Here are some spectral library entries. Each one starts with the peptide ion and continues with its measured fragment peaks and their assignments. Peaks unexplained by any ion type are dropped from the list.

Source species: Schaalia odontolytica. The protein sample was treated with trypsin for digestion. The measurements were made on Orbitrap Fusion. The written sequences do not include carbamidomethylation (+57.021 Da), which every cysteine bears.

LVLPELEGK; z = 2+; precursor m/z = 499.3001
185.16 [32] (a2)
204.13 [3] (y2)
213.16 [30] (b2)
227.10 [4] (int(PE))
315.17 [3] (y3-18)
326.24 [2] (b3)
333.18 [4] (y3)
340.19 [6] (int(LPE))
446.26 [10] (y4)
453.27 [2] (int(LPEL))
469.23 [9] (int(PELE))
526.25 [2] (int(PELEG))
557.29 [2] (y5-18)
575.30 [6] (y5)
654.35 [4] (y6-18)
672.36 [100] (y6)
767.43 [5] (y7-18)
785.44 [62] (y7)
884.51 [7] (y8)
Posterior probability: 99%

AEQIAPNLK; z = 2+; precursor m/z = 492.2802
129.10 [3] (y1-18)
130.09 [2] (y1-17)
147.11 [5] (y1)
173.09 [30] (a2)
201.09 [23] (b2)
212.10 [10] (int(PN))
214.15 [5] (int(QI-28))
236.15 [2] (y4(2+))
240.10 [4] (int(EQ-18))
242.15 [2] (int(QI))
258.11 [4] (int(EQ))
260.20 [7] (y2)
283.14 [4] (int(APN))
311.14 [1] (b3-18)
325.19 [11] (int(PNL))
329.14 [23] (b3)
357.21 [2] (y3-17)
374.24 [6] (y3)
396.22 [8] (int(IAPN))
414.23 [2] (a4)
442.23 [3] (b4)
453.28 [3] (y4-18)
454.27 [9] (y4-17)
471.29 [100] (y4)
542.33 [92] (y5)
655.41 [56] (y6)
766.45 [44] (y7-17)
783.47 [34] (y7)
894.51 [5] (y8-18)
Posterior probability: 99%

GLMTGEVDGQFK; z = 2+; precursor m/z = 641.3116
120.08 [3] (Imm-F)
129.10 [3] (y1-18)
143.12 [15] (a2)
147.11 [3] (y1)
159.08 [2] (int(TG))
171.11 [9] (b2)
205.10 [5] (int(MT-28))
233.10 [8] (int(MT))
288.12 [2] (int(TGE))
294.18 [6] (y2)
301.11 [2] (int(DGQ))
302.15 [5] (b3)
403.20 [4] (b4)
479.26 [24] (y4)
594.29 [21] (y5)
693.36 [27] (y6)
822.40 [16] (y7)
861.40 [4] (y8-18)
879.42 [90] (y8)
963.45 [4] (y9-17)
980.47 [100] (y9)
1093.50 [23] (y10-18)
1111.51 [30] (y10)
Posterior probability: 99%

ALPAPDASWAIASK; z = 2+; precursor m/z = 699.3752
141.10 [6] (int(PA-28))
157.13 [4] (a2)
169.10 [7] (int(PA))
185.09 [1] (int(PD-28))
185.13 [1] (b2)
213.09 [1] (int(PD))
234.15 [1] (y2)
282.18 [2] (b3)
284.12 [1] (int(APD))
305.18 [2] (y3)
489.30 [2] (y5)
628.27 [3] (int(PDASWA))
675.38 [3] (y6)
762.41 [4] (y7)
833.45 [7] (y8)
909.45 [1] (b9)
948.48 [8] (y9)
1027.51 [3] (y10-18)
1045.53 [100] (y10)
1116.56 [12] (y11)
1213.62 [21] (y12)
Posterior probability: 99%

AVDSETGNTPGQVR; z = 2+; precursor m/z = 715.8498
143.12 [22] (a2)
171.11 [16] (b2)
175.12 [7] (y1)
283.14 [6] (int(PGQ))
286.14 [12] (b3)
384.18 [5] (int(TPGQ))
484.21 [5] (b5-18)
539.29 [7] (y5-17)
556.32 [81] (y5)
657.37 [23] (y6)
771.41 [21] (y7)
828.43 [81] (y8)
929.48 [100] (y9)
1058.52 [32] (y10)
1145.55 [26] (y11)
1260.58 [54] (y12)
Posterior probability: 99%